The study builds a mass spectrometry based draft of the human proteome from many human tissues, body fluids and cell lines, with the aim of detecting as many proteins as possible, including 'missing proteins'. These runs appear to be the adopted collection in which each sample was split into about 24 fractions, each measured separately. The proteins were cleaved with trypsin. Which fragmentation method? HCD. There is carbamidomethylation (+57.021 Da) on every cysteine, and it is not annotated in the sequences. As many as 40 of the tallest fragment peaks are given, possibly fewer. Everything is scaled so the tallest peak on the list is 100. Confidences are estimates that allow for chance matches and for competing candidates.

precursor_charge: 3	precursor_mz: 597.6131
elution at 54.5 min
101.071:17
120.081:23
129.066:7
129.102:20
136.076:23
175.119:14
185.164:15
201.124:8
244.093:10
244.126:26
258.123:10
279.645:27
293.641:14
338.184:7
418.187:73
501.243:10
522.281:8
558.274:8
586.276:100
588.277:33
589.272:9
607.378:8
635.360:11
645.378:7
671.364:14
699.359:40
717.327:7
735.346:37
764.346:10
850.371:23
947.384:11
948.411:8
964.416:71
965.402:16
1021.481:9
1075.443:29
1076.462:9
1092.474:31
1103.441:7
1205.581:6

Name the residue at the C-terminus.
R, arginine.

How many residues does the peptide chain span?
Peptide length = 14 residues.

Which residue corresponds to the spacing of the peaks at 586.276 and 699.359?
The residue matching the gap of 113.083 is leucine or isoleucine (L/I), residue mass 113.084.

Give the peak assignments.
175.119 = y1, 338.184 = y2, 501.243 = y3, 588.277 = y4, 735.346 = y5, 850.371 = y6, 964.416 = y7, 1092.474 = y8, 418.187 = b3, 258.123 = b4++, 586.276 = b5, 293.641 = b5++, 699.359 = b6, 947.384 = y7-NH3, 1075.443 = y8-NH3, 522.281 = b5-CH4SO, 635.360 = b6-CH4SO, 671.364 = a6, 101.071 = imm(Q), 120.081 = imm(F), 136.076 = imm(Y)

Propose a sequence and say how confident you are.
M(ox)RNPAIQNDFSYYR [99%]

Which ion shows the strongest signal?
Peak at m/z 586.276, assigned b5: the first 5 residues (MRNPA), charge 1+.